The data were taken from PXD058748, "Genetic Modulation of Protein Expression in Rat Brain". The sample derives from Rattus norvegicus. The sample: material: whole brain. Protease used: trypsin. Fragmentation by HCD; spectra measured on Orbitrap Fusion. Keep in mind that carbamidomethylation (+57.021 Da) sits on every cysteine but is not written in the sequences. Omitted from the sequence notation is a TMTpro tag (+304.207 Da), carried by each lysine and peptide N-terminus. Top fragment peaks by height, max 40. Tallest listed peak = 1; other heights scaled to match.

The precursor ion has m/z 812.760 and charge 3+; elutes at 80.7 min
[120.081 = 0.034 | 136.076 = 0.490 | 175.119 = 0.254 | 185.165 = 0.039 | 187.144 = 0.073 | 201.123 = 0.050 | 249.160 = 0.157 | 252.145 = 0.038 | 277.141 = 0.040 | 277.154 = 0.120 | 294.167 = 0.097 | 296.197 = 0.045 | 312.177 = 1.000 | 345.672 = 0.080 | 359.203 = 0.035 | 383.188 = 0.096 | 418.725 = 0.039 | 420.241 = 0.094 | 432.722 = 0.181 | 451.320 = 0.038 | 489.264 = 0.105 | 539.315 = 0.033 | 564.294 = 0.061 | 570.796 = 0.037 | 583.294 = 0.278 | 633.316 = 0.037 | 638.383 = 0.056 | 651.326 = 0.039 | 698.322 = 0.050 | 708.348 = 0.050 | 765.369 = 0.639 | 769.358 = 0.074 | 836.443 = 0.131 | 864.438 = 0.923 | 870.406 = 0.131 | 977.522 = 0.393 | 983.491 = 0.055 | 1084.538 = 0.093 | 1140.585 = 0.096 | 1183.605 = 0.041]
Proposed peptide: DGSSGGVIYLVTITADGVDHR, probability 0.99
Theoretical neutral mass: 2435.2617 Da
Bond coverage: 17 of 20
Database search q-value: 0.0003
Source protein: Proteasome subunit beta type-9 (Psmb9, P28077)
Protein positions: 186-206
Organism: Rattus norvegicus
Neutral mass: 2435.258 Da
Peak identities:
y1	175.119
y2	312.177
y5	583.294
y6	698.322
y7	769.358
y8	870.406
y9	983.491
y10	1084.538
y11	1183.605
b1	420.241
b3	564.294
b4	651.326
b5	708.348
b6	765.369
b7	864.438
b8	977.522
b9	1140.585
y2-H2O	294.167
b4-H2O	633.316
a7	836.443
int. VT	201.123
int. IY-CO	249.160
int. IY	277.154
Y immonium	136.076